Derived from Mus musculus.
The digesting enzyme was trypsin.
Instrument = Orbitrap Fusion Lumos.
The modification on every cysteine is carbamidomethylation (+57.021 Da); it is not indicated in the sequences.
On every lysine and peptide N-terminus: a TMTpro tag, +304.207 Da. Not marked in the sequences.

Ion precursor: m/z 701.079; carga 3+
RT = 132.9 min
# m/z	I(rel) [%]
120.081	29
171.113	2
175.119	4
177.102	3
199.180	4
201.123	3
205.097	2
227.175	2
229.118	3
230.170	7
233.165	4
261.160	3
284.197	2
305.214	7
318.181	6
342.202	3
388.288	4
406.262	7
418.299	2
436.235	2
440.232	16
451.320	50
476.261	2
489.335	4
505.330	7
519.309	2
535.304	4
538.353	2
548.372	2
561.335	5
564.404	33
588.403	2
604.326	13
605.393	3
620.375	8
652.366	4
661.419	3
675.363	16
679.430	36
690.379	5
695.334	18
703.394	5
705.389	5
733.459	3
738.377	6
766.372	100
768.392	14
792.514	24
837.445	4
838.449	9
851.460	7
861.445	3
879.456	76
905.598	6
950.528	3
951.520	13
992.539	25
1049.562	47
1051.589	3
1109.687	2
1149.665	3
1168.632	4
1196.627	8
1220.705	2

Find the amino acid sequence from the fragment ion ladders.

A precursor at m/z 701.079 with charge 3+ means a neutral mass of 2100.215 Da.

y ladder from the C-terminus, baseline water + proton = 19.018:
y1 451.320: +432.302 = K(+304.21)
y2 564.404: +113.084 = L/I
y3 679.430: +115.026 = D
y4 792.514: +113.084 = L/I
y5 905.598: +113.084 = L/I
y7 1109.687: +204.089 = maybe F + G; order not shown
Gap between the last y ion and the whole peptide (MH+): 991.54 = a gap, not read here

b series | from N-terminus | start H+ (1.007):
b1 406.262: +405.255 = T with the terminal +304.21
b2 535.304: +129.042 = E
b3 695.334: +160.030 = C(+57.02)
b4 766.372: +71.038 = A
b5 879.456: +113.084 = L/I
b6 992.539: +113.083 = L/I
b7 1049.562: +57.023 = G
b8 1196.627: +147.065 = F

The sequence assigned to this spectrum is TECALLGFLLDLK, and its computed mass is 2100.215 Da. Caveat: nothing in these steps tells L from I.

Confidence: 99%
Peak assignments:
mz,ion
451.320,y1
564.404,y2
679.430,y3
792.514,y4
905.598,y5
1109.687,y7
406.262,b1
535.304,b2
695.334,b3
766.372,b4
879.456,b5
992.539,b6
1049.562,b7
1196.627,b8
661.419,y3-H2O
861.445,b5-H2O
738.377,a4
851.460,a5
1168.632,a8
171.113,int(LG)
177.102,int(GF-CO)
199.180,int(LL-CO)
201.123,int(LD-CO)
205.097,int(GF)
227.175,int(LL)
229.118,int(LD)
233.165,int(FL-CO)
261.160,int(FL)
284.197,int(LLG)
318.181,int(LGF)
342.202,int(LLD)
120.081,immonium F
305.214,whole tag